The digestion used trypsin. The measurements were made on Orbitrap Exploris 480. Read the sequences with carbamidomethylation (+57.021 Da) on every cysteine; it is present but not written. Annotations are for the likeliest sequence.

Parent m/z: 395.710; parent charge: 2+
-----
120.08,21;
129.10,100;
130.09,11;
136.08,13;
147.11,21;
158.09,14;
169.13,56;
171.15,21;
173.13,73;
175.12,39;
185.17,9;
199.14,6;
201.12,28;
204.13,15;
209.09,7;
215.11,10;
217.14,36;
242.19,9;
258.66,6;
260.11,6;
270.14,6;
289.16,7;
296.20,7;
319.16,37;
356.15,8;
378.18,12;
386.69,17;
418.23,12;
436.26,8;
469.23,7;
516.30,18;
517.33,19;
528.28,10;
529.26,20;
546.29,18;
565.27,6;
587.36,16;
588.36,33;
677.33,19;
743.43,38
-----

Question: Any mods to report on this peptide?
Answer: Yes, it bears deamidation on N5.

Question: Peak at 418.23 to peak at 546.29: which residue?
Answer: Between the peaks lies a gap of 128.06, matching glutamine (Q), for which the residue mass is 128.06.

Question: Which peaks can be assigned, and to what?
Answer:
y1 147.11
y2 204.13
y3 319.16
y4 418.23
y5 546.29
y6 677.33
y1-H2O 129.10
y1-NH3 130.09
y5-NH3 529.26
a2 217.14

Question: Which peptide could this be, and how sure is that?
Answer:
1. LMQVN[Deamidated]GK - 99%

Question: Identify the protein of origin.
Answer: Alpha-2-macroglobulin (LOC127362918, A0A8P4G962), residues 458 to 464.